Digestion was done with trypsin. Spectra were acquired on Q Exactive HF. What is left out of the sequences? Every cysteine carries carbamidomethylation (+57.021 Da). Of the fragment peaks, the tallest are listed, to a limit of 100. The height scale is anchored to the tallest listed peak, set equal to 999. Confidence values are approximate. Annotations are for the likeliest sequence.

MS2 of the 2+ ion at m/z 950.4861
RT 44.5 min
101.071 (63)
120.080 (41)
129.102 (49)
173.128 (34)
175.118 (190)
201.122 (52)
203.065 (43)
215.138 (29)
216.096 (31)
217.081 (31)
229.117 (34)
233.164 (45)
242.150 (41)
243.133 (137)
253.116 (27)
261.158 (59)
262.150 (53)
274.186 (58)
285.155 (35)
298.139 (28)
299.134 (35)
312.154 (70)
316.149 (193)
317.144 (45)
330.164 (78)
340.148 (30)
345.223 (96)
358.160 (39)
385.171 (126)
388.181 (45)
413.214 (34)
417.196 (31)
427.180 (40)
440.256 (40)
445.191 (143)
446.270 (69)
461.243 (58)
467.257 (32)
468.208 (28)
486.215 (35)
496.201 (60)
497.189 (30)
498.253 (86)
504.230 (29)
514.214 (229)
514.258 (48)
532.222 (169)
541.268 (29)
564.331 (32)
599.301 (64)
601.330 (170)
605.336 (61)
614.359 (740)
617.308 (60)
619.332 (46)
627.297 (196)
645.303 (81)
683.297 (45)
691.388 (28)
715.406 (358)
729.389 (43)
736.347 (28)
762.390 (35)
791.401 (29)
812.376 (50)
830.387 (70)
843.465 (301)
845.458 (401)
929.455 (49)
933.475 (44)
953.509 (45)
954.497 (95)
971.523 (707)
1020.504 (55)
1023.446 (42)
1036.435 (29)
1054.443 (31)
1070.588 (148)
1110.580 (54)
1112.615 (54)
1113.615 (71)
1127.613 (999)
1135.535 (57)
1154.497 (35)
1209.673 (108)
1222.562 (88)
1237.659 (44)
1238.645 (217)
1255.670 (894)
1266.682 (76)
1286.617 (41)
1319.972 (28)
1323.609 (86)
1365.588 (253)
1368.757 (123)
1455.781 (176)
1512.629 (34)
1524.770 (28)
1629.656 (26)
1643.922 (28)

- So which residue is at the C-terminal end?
  Arginine, R.

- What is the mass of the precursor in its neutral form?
  1898.958 Da, from (m/z − 1.00728) × 2.

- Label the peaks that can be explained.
  175.118 y1 +R | 274.186 y2 +V | 345.223 y3 +A | 446.270 y4 +T | 614.359 y6 +PA | 715.406 y7 +T | 843.465 y8 +Q | 971.523 y9 +Q | 1070.588 y10 +V | 1127.613 y11 +G | 1255.670 y12 +Q | 1368.757 y13 +I | 1455.781 y14 +S | 203.065 b2 +SD | 316.149 b3 +L | 445.191 b4 +E | 532.222 b5 +S | 645.303 b6 +I | 830.387 b8 +QG | 929.455 b9 +V | 1286.617 b12 +QQT | 953.509 y9-H2O | 954.497 y9-NH3 | 1110.580 y11-NH3 | 1237.659 y12-H2O | 1238.645 y12-NH3 | 619.332 y12-H2O++ | 298.139 b3-H2O | 427.180 b4-H2O | 514.214 b5-H2O | 627.297 b6-H2O | 812.376 b8-H2O | 417.196 a4 | 504.230 a5 | 617.308 a6 | 173.128 int. SI-CO | 201.122 int. SI | 215.138 int. LE-CO | 217.081 int. ES | 229.117 int. DL | 242.150 int. IQ | 243.133 int. LE | 285.155 int. QGV | 312.154 int. LES-H2O | 330.164 int. LES | 340.148 int. DLE-H2O | 358.160 int. DLE | 413.214 int. QGVQ | 101.071 immonium Q

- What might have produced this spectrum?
  SDLESIQGVQQTPATAVR
Certainty: highly likely
Could also be: none